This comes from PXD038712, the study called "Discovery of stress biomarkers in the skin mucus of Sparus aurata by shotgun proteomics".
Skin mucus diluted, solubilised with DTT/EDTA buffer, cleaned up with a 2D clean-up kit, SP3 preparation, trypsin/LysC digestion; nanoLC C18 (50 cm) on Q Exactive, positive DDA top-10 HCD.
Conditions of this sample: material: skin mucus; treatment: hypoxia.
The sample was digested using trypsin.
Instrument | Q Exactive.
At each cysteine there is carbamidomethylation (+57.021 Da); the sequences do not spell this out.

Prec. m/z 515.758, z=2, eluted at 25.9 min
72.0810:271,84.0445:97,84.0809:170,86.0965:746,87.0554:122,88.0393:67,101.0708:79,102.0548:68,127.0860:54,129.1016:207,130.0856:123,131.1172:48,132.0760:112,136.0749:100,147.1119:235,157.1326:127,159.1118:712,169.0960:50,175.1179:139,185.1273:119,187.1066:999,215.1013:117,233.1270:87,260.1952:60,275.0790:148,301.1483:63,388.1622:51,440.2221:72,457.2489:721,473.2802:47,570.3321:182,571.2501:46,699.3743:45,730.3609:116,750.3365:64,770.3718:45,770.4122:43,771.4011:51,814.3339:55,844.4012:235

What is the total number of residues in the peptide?
A total of 9 residues.

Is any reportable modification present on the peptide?
No modifications to list.

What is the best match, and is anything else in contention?
SVNCLPGQR
Assignment confidence: firm
Runners-up: none

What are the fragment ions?
187.1066 -> b2 | 86.0965 -> imm(L/I) | 457.2489 -> y4 | 159.1118 -> a2 | 72.0810 -> imm(V) | 844.4012 -> y7 | 570.3321 -> y5 | 275.0790 -> internal-NC | 175.1179 -> y1 | 87.0554 -> imm(N) | 730.3609 -> y6 | 84.0445 -> imm(Q-NH3) | 101.0708 -> imm(Q) | 440.2221 -> y4-NH3 | 301.1483 -> b3 | 388.1622 -> internal-NCL | 169.0960 -> b2-H2O

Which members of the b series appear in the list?
b2 and b3.

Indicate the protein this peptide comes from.
Talin 1 (TLN1, A0A671YKR0), residues 1205 to 1213.

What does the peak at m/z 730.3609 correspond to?
What appears at m/z 730.3609 is y6, namely the last 6 residues (CLPGQR), charge 1+.

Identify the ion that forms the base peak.
The signal at m/z 187.1066 corresponds to b2, namely the first 2 residues (SV), charge 1+.